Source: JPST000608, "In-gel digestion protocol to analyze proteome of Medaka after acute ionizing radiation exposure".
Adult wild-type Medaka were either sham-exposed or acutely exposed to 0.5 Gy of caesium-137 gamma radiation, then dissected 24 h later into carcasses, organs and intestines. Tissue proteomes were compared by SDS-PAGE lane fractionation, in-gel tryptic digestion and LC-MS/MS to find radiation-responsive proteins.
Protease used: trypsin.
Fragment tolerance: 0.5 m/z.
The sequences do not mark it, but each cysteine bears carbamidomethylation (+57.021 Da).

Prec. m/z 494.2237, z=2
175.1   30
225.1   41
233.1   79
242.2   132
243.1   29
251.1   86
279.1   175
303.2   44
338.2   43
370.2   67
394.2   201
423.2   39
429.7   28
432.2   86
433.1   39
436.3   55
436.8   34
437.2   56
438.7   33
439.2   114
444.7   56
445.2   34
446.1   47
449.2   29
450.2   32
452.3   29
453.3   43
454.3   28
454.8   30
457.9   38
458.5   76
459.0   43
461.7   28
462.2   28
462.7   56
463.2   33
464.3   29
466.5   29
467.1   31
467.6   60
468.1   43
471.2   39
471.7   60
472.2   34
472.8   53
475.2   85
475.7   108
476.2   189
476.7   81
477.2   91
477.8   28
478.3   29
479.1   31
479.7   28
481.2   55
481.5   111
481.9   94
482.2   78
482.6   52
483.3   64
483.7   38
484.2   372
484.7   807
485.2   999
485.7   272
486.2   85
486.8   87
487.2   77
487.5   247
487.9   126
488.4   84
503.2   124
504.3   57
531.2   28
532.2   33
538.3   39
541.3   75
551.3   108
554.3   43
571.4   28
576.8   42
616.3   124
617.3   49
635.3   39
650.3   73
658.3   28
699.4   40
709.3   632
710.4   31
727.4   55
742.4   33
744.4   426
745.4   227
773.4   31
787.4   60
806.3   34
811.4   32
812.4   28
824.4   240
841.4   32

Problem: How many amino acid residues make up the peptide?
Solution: 8 residues in total.

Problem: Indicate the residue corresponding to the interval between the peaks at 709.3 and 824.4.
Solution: The spacing of 115.1 matches aspartate (D), whose residue mass is 115.0.

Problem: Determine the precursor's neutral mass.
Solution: Mass (neutral) 986.433 Da, computed as (m/z − 1.00728) × 2.

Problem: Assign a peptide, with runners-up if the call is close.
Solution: YDGNVYEK - probable, 95%

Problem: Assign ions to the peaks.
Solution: a2 251.1, b2 279.1, b4-H2O 432.2, y3 439.2, b4 450.2, prec-H2O^2 485.2, b5-H2O 531.2, b5-NH3 532.2, y4 538.3, y6 709.3, y6+i 710.4, y7-H2O 806.3, y7 824.4, b7 841.4

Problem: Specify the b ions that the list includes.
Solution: b2, b4 and b7.

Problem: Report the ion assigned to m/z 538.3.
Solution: The peak at m/z 538.3 is assigned to y4, which represents the last 4 residues (VYEK), charge 1+.